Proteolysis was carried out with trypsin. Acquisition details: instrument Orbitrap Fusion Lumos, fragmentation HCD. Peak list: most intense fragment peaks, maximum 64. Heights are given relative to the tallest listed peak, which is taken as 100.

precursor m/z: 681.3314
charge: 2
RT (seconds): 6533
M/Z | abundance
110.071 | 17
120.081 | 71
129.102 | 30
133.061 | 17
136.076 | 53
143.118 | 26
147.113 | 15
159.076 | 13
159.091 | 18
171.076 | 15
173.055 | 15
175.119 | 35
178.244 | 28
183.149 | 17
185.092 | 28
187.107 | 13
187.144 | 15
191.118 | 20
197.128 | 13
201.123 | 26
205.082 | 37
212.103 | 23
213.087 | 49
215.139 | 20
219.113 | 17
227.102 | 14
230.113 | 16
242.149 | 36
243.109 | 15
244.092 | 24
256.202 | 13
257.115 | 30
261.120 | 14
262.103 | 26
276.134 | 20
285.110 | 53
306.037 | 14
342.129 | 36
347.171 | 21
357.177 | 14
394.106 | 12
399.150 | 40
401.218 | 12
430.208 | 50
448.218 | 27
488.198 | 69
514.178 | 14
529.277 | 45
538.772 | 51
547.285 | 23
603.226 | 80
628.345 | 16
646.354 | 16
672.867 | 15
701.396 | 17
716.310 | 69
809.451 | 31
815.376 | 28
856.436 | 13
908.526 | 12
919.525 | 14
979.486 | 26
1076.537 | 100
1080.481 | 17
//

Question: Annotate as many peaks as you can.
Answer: y2 +DA at 205.082 | y3 +G at 262.103 | y5 +PE at 488.198 | y6 +D at 603.226 | y7 +L at 716.310 | y8 +V at 815.376 | b2 +AF at 219.113 | b3 +Q at 347.171 | b4 +T at 448.218 | b5 +V at 547.285 | b6 +V at 646.354 | y3-H2O at 244.092 | b4-H2O at 430.208 | b5-H2O at 529.277 | b6-H2O at 628.345 | a2 at 191.118 | int(DPE) at 342.129 | int(DPEG) at 399.150 | immonium F at 120.081

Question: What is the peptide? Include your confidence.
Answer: AFQTVVLDPEGDA
Chance of being right: 0.99